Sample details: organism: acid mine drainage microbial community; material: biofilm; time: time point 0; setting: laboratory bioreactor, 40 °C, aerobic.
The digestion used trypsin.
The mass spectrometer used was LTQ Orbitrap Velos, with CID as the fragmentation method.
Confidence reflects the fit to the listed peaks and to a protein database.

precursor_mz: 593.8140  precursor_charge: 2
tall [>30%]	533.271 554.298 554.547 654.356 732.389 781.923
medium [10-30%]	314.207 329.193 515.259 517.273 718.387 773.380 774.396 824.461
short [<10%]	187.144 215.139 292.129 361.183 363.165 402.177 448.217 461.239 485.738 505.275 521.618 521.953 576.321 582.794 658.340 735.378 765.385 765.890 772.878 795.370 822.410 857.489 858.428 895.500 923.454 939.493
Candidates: {"SGFAGLPDLPGR": "fairly confident"}
PTMs: none | Calculated mass: 1185.6142 Da | Precursor mass error: -0.7 ppm | Neutral mass: 1185.613 Da | Stretches of unproven order: S1-F3, G5-L6, P7-L9, P10-R12
Peak annotations: y3 at 329.193, y6 at 654.356, y8 at 824.461, y9 at 895.500, b3 at 292.129, b4 at 363.165, b6 at 533.271, b9 at 858.428, b5-H2O at 402.177, b6-H2O at 515.259, a6 at 505.275